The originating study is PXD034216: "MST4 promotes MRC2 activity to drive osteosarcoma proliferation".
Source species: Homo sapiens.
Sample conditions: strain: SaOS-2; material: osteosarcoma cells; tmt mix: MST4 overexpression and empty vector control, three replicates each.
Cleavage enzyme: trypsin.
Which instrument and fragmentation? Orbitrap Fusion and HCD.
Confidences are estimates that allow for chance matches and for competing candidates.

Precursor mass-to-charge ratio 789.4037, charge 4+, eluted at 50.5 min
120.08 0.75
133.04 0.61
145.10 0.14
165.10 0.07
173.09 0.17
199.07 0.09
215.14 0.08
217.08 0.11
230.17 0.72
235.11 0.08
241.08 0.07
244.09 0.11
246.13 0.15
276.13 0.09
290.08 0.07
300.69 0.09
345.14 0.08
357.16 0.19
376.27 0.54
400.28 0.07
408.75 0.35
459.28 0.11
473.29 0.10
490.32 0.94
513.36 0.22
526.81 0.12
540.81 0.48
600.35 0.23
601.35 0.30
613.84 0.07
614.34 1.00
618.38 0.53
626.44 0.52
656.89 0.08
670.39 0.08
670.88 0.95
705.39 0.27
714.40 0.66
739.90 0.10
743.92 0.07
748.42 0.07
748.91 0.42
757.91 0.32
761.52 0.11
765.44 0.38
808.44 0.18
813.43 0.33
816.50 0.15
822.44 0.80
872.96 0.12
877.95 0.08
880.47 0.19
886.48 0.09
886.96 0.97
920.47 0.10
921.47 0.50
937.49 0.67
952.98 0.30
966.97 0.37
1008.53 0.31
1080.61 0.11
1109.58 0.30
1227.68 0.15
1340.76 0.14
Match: [TMT6plex]-NK[TMT6plex]DTYFLSSEEC[Carbamidomethyl]ITAGDFQNK[TMT6plex]
Match probability: 98%
Lower-ranked matches: -
Mods: a TMT 6/10/11-plex tag on the N-terminus, a TMT 6/10/11-plex tag on K2, carbamidomethylation on C12 and a TMT 6/10/11-plex tag on K21 | Monoisotopic mass: 3153.5897 Da | Explained intensity: 81% | Bond coverage: 18 of 20 | Protein: Nuclear protein localization protein 4 homolog (NPLOC4, Q8TAT6) | Residues: 330-350 | Species: Homo sapiens | Stretches of unproven order: N1-D3
Peaks accounted for:
- Imm-F, 120.08
- Imm-C(cam), 133.04
- TA-CO internal, 145.10
- TA internal, 173.09
- DT-H2O internal, 199.07
- IT internal, 215.14
- DT internal, 217.08
- tag ion, 230.17
- AGD internal, 244.09
- FQ internal, 276.13
- EC[Carbamidomethyl] internal, 290.08
- TAGD internal, 345.14
- y(1), 376.27
- b(3)^2, 408.75
- b(4)^2, 459.28
- y(2)-NH3, 473.29
- y(2), 490.32
- b(5)^2, 540.81
- y(3)-NH3, 601.35
- b(6)^2, 614.34
- y(3), 618.38
- b(7)^2, 670.88
- b(8)-H2O^2, 705.39
- b(8)^2, 714.40
- y(4)-NH3, 748.42
- b(9)-H2O^2, 748.91
- b(9)^2, 757.91
- y(4), 765.44
- b(10)-H2O^2, 813.43
- b(3), 816.50
- b(10)^2, 822.44
- b(11)-H2O^2, 877.95
- y(5), 880.47
- b(11)^2, 886.96
- y(6)-NH3, 920.47
- y(6), 937.49
- b(12)^2, 966.97
- y(7), 1008.53
- b(5), 1080.61
- y(8), 1109.58
- b(6), 1227.68
- b(7), 1340.76